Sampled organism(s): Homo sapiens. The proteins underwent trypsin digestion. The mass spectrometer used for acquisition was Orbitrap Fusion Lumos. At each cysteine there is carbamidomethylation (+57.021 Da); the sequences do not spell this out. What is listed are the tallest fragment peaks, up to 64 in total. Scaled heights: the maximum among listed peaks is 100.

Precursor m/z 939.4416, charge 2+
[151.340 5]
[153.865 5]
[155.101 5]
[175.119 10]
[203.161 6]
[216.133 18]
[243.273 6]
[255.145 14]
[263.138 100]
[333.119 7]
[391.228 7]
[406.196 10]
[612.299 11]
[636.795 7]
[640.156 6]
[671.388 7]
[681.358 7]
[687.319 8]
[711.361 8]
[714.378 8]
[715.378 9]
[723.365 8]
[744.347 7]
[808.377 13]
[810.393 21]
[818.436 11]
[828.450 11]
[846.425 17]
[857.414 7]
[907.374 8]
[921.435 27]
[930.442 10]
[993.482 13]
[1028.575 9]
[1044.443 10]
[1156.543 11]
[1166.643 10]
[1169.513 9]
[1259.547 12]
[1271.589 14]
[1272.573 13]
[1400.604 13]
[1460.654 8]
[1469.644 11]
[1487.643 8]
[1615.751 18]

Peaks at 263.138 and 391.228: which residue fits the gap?
Spacing 128.090 -> lysine (K), residue mass 128.095.

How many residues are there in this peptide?
16 residues in total.

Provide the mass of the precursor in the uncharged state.
1876.869 Da, calculated as (m/z − 1.00728) × 2.

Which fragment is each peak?
263.14 is y2, 391.23 is y3, 1169.51 is y9, 846.43 is b8, 993.48 is b9, 1156.54 is b10, 1271.59 is b11, 1400.60 is b12, 1487.64 is b13, 1615.75 is b14, 808.38 is b14++, 1469.64 is b13-H2O, 216.13 is a3, 930.44 is parent-H2O++

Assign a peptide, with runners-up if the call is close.
GVSLTNHHFYDESKPF
Reliability: 99%

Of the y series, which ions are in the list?
y2, y3 and y9.

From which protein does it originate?
Glucosidase 2 subunit beta (PRKCSH, P14314), residues 22 to 37.

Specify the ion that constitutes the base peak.
It is y2 at m/z 263.138: the last 2 residues (PF), charge 1+.